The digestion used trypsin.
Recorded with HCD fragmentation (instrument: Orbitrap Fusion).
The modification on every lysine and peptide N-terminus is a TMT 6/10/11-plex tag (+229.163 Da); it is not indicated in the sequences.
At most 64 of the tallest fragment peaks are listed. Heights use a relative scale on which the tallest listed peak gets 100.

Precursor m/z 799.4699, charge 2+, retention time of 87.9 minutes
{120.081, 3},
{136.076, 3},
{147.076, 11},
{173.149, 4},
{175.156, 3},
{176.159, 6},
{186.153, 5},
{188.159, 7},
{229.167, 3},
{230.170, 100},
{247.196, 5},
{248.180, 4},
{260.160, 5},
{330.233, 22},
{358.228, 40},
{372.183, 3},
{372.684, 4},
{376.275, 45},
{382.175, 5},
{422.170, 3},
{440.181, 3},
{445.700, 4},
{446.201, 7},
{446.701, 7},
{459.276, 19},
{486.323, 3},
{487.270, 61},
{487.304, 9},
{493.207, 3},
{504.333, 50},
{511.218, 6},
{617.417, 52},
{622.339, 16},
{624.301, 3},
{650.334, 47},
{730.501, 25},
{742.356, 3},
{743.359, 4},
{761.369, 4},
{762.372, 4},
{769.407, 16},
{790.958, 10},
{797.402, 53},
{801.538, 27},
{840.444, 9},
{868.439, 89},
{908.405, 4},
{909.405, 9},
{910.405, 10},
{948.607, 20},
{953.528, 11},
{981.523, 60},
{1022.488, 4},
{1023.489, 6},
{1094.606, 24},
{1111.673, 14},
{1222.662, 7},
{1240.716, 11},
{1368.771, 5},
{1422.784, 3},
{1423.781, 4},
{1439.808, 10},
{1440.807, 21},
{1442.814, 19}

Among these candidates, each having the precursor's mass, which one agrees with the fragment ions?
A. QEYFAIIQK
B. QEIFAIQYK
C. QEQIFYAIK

A; QEYFAIIQK.

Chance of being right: 0.99
Ions assigned: 120.081 imm(F); 136.076 imm(Y); 230.170 tag ion; 330.233 a1; 358.228 b1; 376.275 y1; 382.175 int YFA; 422.170 int EYF-H2O; 440.181 int EYF; 459.276 a2; 486.323 y2-H2O; 487.270 b2; 487.304 y2-NH3; 504.333 y2; 511.218 int EYFA; 617.417 y3; 622.339 a3; 650.334 b3; 730.501 y4; 769.407 a4; 790.958 p-NH3++; 797.402 b4; 801.538 y5; 840.444 a5; 868.439 b5; 948.607 y6; 953.528 a6; 981.523 b6; 1094.606 b7; 1111.673 y7; 1222.662 b8; 1240.716 y8